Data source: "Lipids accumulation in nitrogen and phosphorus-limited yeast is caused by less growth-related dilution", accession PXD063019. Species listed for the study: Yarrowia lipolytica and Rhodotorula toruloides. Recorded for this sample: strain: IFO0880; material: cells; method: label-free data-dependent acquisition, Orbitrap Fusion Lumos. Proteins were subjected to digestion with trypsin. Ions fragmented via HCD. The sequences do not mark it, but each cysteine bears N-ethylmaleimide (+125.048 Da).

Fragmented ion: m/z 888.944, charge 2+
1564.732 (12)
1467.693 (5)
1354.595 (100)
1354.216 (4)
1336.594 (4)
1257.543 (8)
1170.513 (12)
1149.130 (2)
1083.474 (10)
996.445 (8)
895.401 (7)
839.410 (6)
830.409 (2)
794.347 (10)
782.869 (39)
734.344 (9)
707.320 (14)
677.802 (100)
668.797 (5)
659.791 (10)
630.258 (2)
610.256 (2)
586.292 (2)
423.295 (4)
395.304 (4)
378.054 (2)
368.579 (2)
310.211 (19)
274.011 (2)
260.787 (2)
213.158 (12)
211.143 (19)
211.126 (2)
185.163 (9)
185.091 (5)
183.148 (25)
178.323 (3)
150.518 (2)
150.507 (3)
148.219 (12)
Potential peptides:
1. VLPLPSSSTTSPSSSSDK - 99%
Mods: none
Formula: C74H125N19O31
Theoretical neutral mass: 1775.8789 Da
Cleavages seen: 11 of 17
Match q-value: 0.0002
Protein's organism: Rhodotorula toruloides
Measured neutral mass: 1775.873 Da
Peak annotations: internal LP-CO at 183.148, internal PS at 185.091, a2 at 185.163, internal LP at 211.143, b2 at 213.158, b3 at 310.211, a4 at 395.304, b4 at 423.295, y14-H2O++ at 668.797, y14++ at 677.802, y7 at 707.320, y15++ at 734.344, y16++ at 782.869, y8 at 794.347, y17-H2O++ at 830.409, y17++ at 839.410, y9 at 895.401, y10 at 996.445, y11 at 1083.474, y12 at 1170.513, y13 at 1257.543, y14-H2O at 1336.594, y14 at 1354.595, y15 at 1467.693, y16 at 1564.732